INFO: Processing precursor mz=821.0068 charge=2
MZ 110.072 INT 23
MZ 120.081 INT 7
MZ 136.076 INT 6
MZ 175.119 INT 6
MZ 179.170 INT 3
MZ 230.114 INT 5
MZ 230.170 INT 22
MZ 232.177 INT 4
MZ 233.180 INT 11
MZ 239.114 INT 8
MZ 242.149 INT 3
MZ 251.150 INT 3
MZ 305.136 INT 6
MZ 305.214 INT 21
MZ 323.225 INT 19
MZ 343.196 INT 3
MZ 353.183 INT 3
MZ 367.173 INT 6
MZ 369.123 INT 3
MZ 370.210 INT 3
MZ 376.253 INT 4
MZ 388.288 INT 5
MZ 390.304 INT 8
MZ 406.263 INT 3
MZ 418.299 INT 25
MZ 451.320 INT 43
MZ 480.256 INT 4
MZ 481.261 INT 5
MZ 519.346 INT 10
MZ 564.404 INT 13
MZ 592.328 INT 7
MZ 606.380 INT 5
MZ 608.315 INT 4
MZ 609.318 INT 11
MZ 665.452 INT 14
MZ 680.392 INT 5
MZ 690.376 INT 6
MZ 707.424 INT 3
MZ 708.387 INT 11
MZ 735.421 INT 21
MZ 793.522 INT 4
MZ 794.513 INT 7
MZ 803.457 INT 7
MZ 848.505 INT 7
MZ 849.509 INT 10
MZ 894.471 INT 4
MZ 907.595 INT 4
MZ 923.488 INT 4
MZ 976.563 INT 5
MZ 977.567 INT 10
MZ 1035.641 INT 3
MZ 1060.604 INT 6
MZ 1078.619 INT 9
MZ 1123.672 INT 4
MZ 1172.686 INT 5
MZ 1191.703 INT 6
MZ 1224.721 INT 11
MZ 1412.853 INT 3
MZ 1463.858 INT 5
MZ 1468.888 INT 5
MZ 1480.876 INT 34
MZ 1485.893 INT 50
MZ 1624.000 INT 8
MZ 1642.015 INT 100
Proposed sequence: (+304.21)-LTSEIQTLK(+304.21) - 99%
Modified residues: a TMTpro tag on the N-terminus and a TMTpro tag on K9; Molecular formula: C61[13C]14H131N13[15N]4O22; Theoretical neutral mass: 1640.0006 Da; Mass error: -0.9 ppm; Matched intensity: 27%; Cleavages seen: 8 of 8; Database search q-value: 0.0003; From protein: Tax1-binding protein 1 isoform X1 (TAX1BP1, A0A9F2WFF7); Measured neutral mass: 1639.999 Da; Residues whose order the peaks leave open: none
Ion assignments: 451.32 is y1+, 564.40 is y2+, 665.45 is y3+, 1035.64 is y6+, 418.30 is b1+, 519.35 is b2+, 606.38 is b3+, 735.42 is b4+, 848.51 is b5+, 976.56 is b6+, 1172.69 is b8-H2O+, 390.30 is a1+, 707.42 is a4+, 343.20 is int IQT, 305.21 is whole tag

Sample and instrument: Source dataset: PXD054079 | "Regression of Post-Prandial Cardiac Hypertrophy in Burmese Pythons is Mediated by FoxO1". Species: Python bivittatus. Experimental condition: material: heart ventricle tissue; mixed: pooled feeding timepoints (TMT multiplex). The proteins were cleaved with trypsin. The instrument used was Q Exactive HF-X. Multiply charged fragments may be listed at their singly charged m/z, since the data were charge-deconvoluted.